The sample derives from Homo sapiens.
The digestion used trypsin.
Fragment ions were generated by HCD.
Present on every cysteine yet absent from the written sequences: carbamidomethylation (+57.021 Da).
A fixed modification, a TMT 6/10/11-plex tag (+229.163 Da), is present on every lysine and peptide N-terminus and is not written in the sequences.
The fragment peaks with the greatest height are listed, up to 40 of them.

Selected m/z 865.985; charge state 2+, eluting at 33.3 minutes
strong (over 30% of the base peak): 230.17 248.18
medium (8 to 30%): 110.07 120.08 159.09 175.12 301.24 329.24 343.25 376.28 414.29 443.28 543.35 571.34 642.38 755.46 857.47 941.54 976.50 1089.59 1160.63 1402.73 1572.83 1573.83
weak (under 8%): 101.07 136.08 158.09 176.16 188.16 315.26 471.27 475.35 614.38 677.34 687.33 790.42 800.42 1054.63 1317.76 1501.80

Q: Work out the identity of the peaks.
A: y1 at 175.12, y6 at 677.34, y7 at 790.42, y8 at 976.50, y9 at 1089.59, y10 at 1160.63, y12 at 1402.73, b1 at 329.24, b2 at 443.28, b3 at 571.34, b4 at 642.38, b5 at 755.46, b6 at 941.54, b7 at 1054.63, y1-17 at 158.09, a1 at 301.24, a3 at 543.35, a4 at 614.38, parent-17^2+ at 857.47, imm. Q at 101.07, imm. W at 159.09, whole tag at 230.17

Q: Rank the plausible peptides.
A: VNQAIWLLCTGAR
Probability: 99%

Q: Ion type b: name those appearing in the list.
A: b1, b2, b3, b4, b5, b6 and b7.

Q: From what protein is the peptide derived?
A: Small ribosomal subunit protein uS7 (RPS5, P46782), residues 147 to 159.

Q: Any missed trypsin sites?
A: Zero missed sites.

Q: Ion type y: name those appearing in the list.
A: y1, y6, y7, y8, y9, y10 and y12.